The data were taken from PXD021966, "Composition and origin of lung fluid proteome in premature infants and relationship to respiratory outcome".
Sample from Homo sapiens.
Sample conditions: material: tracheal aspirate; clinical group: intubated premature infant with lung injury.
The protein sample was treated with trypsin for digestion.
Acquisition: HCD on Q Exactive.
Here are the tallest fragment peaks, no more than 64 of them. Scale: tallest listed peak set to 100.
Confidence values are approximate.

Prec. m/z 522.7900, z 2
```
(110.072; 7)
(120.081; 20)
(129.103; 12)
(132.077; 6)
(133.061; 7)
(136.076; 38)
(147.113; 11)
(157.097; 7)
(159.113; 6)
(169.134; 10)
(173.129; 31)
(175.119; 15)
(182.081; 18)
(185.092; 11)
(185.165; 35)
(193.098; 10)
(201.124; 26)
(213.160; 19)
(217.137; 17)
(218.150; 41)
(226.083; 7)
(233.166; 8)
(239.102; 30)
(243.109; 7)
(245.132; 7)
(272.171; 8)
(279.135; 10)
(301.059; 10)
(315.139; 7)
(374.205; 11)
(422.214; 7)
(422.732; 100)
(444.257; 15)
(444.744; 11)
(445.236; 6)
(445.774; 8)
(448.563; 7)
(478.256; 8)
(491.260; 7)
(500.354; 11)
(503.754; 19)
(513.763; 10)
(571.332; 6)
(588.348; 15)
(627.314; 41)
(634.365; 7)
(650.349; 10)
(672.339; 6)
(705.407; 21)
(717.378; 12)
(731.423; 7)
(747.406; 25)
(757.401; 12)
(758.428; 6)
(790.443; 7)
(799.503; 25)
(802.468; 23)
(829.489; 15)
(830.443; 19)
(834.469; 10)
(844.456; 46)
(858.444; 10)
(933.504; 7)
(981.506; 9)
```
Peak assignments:
y1 +K 147.113
y2 +A 218.150
y6 650.349
y7 +P 747.406
y7++ 374.205
y8 +P 844.456
y8++ 422.732
b2 +VT 201.124
y1-H2O 129.103
a2 173.129
internal PPAVFD 627.314
F immonium 120.081
Best hit: VTPPAVFDAK - 0.99
Calculated mass: 1043.5651 Da
Precursor error: +0.3 ppm
Intensity explained: 37%
Cleavages seen: 5 of 9
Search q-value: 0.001
Organism: Homo sapiens
Observed mass: 1043.565 Da
Order not fixed by the main ion series: V1-T2, A5-D8